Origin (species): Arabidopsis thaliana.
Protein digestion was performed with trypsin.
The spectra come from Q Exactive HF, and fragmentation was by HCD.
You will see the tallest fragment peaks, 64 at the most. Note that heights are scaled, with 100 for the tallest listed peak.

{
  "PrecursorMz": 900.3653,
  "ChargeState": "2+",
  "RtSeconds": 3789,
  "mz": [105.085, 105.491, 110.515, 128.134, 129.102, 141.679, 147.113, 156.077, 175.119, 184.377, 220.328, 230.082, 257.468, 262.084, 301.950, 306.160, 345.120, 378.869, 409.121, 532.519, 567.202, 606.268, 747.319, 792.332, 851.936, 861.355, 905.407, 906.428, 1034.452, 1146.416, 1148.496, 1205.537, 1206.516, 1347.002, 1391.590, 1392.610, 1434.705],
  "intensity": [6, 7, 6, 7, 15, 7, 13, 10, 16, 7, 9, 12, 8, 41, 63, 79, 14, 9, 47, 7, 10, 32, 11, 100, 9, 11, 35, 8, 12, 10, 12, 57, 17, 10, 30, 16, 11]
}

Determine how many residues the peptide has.
Number of residues: 16.

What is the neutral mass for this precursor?
Neutral mass: 1798.716 Da; formula: (m/z − 1.00728) × 2.

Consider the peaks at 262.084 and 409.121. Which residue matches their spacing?
Taking the difference yields 147.037, in agreement with methionine (M) with oxidation, residue mass 147.035.

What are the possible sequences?
* M(ox)NM(ox)WGNEIGEGGADMR (prob. 99%)

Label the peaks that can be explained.
175.119 y1+ +R, 306.160 y2+ +M, 606.268 y6+, 792.332 y8+ +GE, 905.407 y9+ +I, 1034.452 y10+ +E, 1148.496 y11+ +N, 1205.537 y12+ +G, 1391.590 y13+ +W, 262.084 b2+ +M(ox)N, 409.121 b3+ +M(ox), 345.120 b3-CH4SO+

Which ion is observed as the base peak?
Peak at m/z 792.332, assigned y8+: the last 8 residues (GEGGADMR), charge 1+.

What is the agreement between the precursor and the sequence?
theoretical_mz=900.3609; error=+4.9 ppm.

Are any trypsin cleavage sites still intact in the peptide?
None present.